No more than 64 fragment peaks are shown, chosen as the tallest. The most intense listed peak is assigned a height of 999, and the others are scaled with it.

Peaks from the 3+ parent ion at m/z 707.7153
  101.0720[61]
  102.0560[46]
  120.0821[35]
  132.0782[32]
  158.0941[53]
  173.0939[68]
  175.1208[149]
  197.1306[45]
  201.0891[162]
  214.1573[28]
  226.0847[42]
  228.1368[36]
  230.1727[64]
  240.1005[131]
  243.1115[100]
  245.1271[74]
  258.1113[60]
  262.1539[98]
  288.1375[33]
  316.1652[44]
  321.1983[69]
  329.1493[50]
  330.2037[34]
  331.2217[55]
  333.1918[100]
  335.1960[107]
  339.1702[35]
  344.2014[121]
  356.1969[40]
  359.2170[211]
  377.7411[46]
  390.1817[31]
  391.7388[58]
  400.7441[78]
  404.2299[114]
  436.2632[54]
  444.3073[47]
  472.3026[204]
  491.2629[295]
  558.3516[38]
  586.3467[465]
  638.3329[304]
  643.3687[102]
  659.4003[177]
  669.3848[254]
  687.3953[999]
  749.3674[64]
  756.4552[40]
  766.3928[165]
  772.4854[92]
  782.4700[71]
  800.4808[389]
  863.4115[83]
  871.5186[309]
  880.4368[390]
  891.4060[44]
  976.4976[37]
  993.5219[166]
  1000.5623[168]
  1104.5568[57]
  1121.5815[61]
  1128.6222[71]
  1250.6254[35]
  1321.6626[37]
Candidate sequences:
  [TMT6plex]-EINTLAEQLNQFSAASR, 99%
PTMs: a TMT 6/10/11-plex tag on the N-terminus
Molecular formula: C88[13C]4H150N25[15N]O31
Monoisotopic mass: 2120.1065 Da
Mass error: +8.3 ppm
Backbone bonds with an ion: 16 of 16
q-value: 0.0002
From protein: Methyl-accepting chemotaxis sensory transducer (Dhaf_0686, B8FVW4)
Position in protein: 342-358
Species: Desulfitobacterium hafniense
Measured neutral mass: 2120.124 Da
Residues the ladder does not order: none
Assigned peaks:
ion	m/z
imm Q	101.0720
imm E	102.0560
imm F	120.0821
y1-NH3	158.0941
internal AE-CO	173.0939
y1	175.1208
internal AE	201.0891
internal IN	228.1368
intact tag	230.1727
internal EQ-H2O	240.1005
internal NQ	243.1115
y2-NH3	245.1271
internal EQ	258.1113
y2	262.1539
y3-NH3	316.1652
internal AEQ	329.1493
a1	331.2217
y3	333.1918
internal QLN	356.1969
b1	359.2170
internal NQF	390.1817
y4	404.2299
a2	444.3073
b2	472.3026
y5	491.2629
a3	558.3516
b3	586.3467
y6	638.3329
a4	659.4003
b4-H2O	669.3848
b4	687.3953
y7-NH3	749.3674
y7	766.3928
a5	772.4854
b5-H2O	782.4700
b5	800.4808
y8-NH3	863.4115
b6	871.5186
y8	880.4368
y9-NH3	976.4976
y9	993.5219
b7	1000.5623
y10-NH3	1104.5568
y10	1121.5815
b8	1128.6222
y11	1250.6254
y12	1321.6626

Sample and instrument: The specimen is from Desulfitobacterium hafniense DCB-2. Recorded for this sample: strain: DCB-2; material: cells; extract: OFF-Gel peptide fraction; fraction: 02. Digestion of the proteins employed trypsin. Acquired on Orbitrap Fusion Lumos with HCD.